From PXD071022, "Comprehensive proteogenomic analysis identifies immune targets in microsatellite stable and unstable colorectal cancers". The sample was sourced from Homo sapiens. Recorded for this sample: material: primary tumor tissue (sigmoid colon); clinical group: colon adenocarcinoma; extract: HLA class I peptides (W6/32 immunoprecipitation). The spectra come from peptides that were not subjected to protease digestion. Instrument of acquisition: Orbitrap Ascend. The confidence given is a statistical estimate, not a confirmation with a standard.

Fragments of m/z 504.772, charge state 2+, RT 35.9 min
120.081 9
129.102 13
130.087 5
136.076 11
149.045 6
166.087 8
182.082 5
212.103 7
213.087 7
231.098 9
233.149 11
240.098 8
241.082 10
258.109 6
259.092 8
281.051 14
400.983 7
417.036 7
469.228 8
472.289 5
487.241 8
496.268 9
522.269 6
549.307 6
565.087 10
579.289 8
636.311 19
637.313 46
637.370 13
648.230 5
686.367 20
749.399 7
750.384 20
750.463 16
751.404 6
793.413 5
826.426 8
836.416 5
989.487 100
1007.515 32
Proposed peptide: EELGSKAKF
Reliability: high, 90%
Monoisotopic mass: 1007.5288 Da | Cleavages seen: 3 of 8 | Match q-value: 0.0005 | Protein's organism: Homo sapiens | Precursor neutral mass: 1007.529 Da | Residues whose order the peaks leave open: G4-K8
Labelled peaks: immonium F at 120.081, y1 at 166.087, a2 at 231.098, b2-H2O at 241.082, b2 at 259.092, parent-NH3 2+ at 496.268, y6 at 637.370, y7 at 750.463, b8-NH3 at 826.426
Further peaks fit a co-eluting peptide: QEIGGPRSY, charge 2, m/z 503.75; its peaks: y1 at 182.082, b2 at 258.109, y4 at 522.269, y5 at 579.289, y6 at 636.311, y7 at 749.399